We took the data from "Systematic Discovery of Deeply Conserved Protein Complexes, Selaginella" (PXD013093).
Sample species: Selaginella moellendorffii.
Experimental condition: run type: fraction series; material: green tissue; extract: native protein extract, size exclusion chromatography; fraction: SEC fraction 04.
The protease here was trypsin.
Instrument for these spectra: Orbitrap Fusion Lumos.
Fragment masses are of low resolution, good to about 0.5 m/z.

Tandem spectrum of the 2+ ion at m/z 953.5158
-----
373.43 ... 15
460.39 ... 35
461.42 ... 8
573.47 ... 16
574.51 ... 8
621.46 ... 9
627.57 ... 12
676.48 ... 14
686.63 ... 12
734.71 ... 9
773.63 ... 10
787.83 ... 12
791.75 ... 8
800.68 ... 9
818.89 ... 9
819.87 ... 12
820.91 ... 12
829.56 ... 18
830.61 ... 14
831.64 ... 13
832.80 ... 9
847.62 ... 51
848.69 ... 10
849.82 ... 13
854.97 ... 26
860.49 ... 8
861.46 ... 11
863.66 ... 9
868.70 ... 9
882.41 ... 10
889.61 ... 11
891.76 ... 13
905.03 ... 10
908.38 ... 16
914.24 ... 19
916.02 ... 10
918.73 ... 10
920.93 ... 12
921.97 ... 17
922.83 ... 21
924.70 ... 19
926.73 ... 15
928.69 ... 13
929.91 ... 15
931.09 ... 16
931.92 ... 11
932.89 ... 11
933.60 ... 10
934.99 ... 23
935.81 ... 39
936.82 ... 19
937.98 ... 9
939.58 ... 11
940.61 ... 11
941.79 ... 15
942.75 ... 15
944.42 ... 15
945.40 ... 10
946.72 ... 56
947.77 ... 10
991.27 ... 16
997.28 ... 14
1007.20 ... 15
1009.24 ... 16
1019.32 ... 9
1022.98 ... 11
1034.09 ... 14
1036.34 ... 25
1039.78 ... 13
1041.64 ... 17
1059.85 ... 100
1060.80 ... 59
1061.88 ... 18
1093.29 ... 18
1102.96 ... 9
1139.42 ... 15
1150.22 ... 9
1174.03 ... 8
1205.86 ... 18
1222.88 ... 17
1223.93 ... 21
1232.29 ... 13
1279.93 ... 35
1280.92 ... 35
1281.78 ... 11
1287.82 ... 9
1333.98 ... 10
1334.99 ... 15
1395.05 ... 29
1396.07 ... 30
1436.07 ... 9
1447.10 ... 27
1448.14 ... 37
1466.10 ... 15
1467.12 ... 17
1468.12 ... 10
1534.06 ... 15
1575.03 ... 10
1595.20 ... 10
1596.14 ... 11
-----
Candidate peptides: {"VVLEADGYLPYLLSPEK": "confident, 99%"}
PTMs: none | Precursor mass error: +1.8 ppm | Explained intensity: 39% | Backbone bonds with an ion: 11 of 16 | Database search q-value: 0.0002 | Precursor neutral mass: 1905.017 Da | Order not shown by the fragments: V1-E4, P15-K17
Peak annotations:
m/z 373.43: y3
m/z 460.39: y4
m/z 461.42: y4 isotope
m/z 573.47: y5
m/z 627.57: b6
m/z 686.63: y6
m/z 847.62: b8
m/z 848.69: b8 isotope
m/z 849.82: y7
m/z 928.69: y8-H2O
m/z 942.75: b9-H2O
m/z 946.72: y8
m/z 947.77: y8 isotope
m/z 1039.78: b10-H2O
m/z 1059.85: y9
m/z 1060.80: y9 isotope
m/z 1205.86: y10-NH3
m/z 1222.88: y10
m/z 1279.93: y11
m/z 1280.92: y11 isotope
m/z 1333.98: b12
m/z 1395.05: y12
m/z 1396.07: y12 isotope
m/z 1466.10: y13
m/z 1467.12: y13 isotope
m/z 1534.06: b14